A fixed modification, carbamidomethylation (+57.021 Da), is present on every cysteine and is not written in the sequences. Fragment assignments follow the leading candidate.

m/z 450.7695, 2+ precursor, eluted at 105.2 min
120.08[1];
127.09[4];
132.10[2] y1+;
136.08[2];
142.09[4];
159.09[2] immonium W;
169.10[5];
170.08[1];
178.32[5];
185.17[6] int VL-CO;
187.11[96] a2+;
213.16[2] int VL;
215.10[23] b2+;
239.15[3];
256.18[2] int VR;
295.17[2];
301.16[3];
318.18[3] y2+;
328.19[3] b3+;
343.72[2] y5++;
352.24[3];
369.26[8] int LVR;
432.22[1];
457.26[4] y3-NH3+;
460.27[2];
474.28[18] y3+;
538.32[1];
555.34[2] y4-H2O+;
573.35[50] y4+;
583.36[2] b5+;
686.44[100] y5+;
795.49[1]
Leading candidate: DVLVRWL
Chance of being right: 0.99
Modifications: none; Calculated mass: 899.5229 Da; Precursor error: +1.7 ppm; Bond coverage: 5 of 6; Measured neutral mass: 899.524 Da; Peptide ends: one end was not made by the enzyme

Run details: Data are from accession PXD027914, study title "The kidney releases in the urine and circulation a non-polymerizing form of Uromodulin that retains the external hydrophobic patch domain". Material from Homo sapiens was analysed. The sample: method: Orbitrap Fusion Lumos, chymotrypsin digest, EThcD. Peptides were produced with chymotrypsin as the protease. Fragmentation technique: HCD.